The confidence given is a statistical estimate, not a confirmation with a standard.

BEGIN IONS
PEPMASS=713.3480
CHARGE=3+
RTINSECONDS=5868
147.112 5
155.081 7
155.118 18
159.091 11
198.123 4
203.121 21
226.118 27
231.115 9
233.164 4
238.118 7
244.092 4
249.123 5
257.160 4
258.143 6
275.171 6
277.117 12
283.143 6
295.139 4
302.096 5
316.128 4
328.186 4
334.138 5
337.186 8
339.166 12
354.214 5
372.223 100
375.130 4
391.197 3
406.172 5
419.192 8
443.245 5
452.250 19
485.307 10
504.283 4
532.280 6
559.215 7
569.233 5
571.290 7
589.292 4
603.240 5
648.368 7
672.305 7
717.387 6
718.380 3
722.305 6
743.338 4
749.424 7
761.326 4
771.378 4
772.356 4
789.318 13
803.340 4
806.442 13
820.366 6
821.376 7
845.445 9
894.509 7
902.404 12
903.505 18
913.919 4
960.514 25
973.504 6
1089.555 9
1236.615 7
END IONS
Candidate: VMAGDEWLFEGPGTYIPQK - almost certain, 99%
Mods: none
Explained intensity: 66%
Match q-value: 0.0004
Order taken from the database: V1-M2, A3-E6
Fragment annotation: 147.112 [y1] | 155.081 [internal GP] | 159.091 [W immonium] | 198.123 [internal PQ-CO] | 203.121 [a2] | 226.118 [internal PQ] | 231.115 [b2] | 244.092 [internal AGD] | 249.123 [internal FE-CO] | 257.160 [y2-H2O] | 258.143 [y2-NH3] | 275.171 [y2] | 277.117 [internal FE] | 302.096 [internal GDE] | 316.128 [internal EW] | 334.138 [internal FEG] | 354.214 [y3-H2O] | 372.223 [y3] | 375.130 [internal MAGD] | 419.192 [internal PGTY] | 443.245 [y8-H2O 2+] | 452.250 [y8 2+] | 485.307 [y4] | 603.240 [b6] | 648.368 [y5] | 749.424 [y6] | 761.326 [a7] | 789.318 [b7] | 806.442 [y7] | 902.404 [b8] | 960.514 [y9] | 1089.555 [y10] | 1236.615 [y11]

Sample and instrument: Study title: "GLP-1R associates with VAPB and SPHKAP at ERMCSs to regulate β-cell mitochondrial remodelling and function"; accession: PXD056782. The sample originates from Rattus norvegicus. Sample conditions: material: beta cell line (insulinoma cells); extract: anti-FLAG co-immunoprecipitate, on-bead tryptic digest. Digestion protease: trypsin. Fragmentation was carried out by HCD, with Q Exactive as the instrument.